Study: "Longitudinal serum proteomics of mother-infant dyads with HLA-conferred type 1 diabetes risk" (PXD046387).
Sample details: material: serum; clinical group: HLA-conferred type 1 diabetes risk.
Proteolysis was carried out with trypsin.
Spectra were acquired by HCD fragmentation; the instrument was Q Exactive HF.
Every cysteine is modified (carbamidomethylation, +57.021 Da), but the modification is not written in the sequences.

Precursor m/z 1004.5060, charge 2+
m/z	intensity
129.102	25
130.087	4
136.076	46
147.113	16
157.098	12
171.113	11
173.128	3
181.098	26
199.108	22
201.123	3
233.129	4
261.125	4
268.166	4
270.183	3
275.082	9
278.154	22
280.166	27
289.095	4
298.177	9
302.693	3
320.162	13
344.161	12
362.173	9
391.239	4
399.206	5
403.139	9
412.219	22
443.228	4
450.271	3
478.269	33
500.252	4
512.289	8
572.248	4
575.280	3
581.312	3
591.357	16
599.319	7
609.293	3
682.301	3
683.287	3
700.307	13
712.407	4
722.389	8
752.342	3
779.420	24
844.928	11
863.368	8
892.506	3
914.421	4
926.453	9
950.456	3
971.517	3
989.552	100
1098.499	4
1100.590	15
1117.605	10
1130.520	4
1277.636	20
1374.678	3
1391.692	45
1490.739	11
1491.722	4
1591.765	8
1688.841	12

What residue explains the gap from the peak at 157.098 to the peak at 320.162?
The difference is 163.064, which corresponds to tyrosine (Y), residue mass 163.063.

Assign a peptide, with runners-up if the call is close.
[+43.0058]-IYPTVNCQPLGMISLMK
Match probability: 85%

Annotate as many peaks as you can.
{"147.113": "y1", "278.154": "y2", "391.239": "y3", "478.269": "y4", "591.357": "y5", "722.389": "y6", "779.420": "y7", "892.506": "y8", "989.552": "y9", "1117.605": "y10", "1277.636": "y11", "1391.692": "y12", "1490.739": "y13", "1688.841": "y15", "844.928": "y15²⁺", "926.453": "y16²⁺", "157.098": "b1", "320.162": "b2", "130.087": "y1-NH3", "261.125": "y2-NH3", "1100.590": "y10-NH3", "1374.678": "y12-NH3", "399.206": "b3-H2O", "500.252": "b4-H2O", "599.319": "b5-H2O", "1098.499": "b9-H2O", "129.102": "a1", "171.113": "int. LG", "173.128": "int. TV-CO", "181.098": "int. PT-H2O", "199.108": "int. PT", "201.123": "int. TV", "268.166": "int. PLG", "275.082": "int. NC", "280.166": "int. PTV-H2O", "289.095": "int. CQ", "298.177": "int. PTV", "344.161": "int. YPT-H2O", "362.173": "int. YPT", "403.139": "int. NCQ", "412.219": "int. PTVN", "512.289": "int. PLGMI", "572.248": "int. PTVNC", "700.307": "int. PTVNCQ", "136.076": "imm Y"}